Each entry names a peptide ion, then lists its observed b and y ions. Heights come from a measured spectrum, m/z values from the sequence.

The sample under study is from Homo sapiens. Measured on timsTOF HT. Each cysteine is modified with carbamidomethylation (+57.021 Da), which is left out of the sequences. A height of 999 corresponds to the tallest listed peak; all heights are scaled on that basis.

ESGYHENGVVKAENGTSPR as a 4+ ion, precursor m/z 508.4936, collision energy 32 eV
529.783=999 <y10^2>
517.273=486 <y5>
760.358=448 <y7>
272.172=405 <y2>
359.204=383 <y3>
959.490=286 <y9>
831.396=243 <y8>
631.316=211 <y6>

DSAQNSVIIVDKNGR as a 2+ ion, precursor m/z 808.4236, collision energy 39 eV
801.458=999 <y7>
928.473=523 <b9>
603.237=494 <b6>
702.305=464 <b7>
516.205=446 <b5>
589.305=404 <y5>
688.374=333 <y6>
1100.642=333 <y10>
914.542=309 <y8>
402.162=232 <b4>
1142.569=226 <b11>
1013.610=184 <y9>

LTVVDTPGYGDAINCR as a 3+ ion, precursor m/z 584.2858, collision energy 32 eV
562.277=999 <y4>
215.139=590 <b2>
561.753=542 <y10^2>
783.425=452 <b8>
449.193=441 <y3>
335.150=404 <y2>
1025.447=393 <y9>
748.341=308 <y6>
968.425=308 <y8>
629.350=287 <b6>
1122.500=287 <y10>
805.362=276 <y7>
633.314=255 <y5>
1118.536=218 <b11>
413.276=207 <b4>

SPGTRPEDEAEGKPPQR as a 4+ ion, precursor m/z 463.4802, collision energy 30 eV
400.230=999 <y3>
497.283=968 <y4>
441.743=796 <y8^2>
682.399=609 <y6>
882.479=343 <y8>
811.442=289 <y7>

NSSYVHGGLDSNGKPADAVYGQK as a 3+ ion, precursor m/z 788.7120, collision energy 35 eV
838.916=999 <y17^2>
495.256=941 <y4>
1109.512=903 <b22^2>
474.743=893 <y9^2>
948.479=749 <y9>
688.305=711 <b6>
907.445=577 <y18^2>
915.432=557 <b9>
780.389=327 <y7>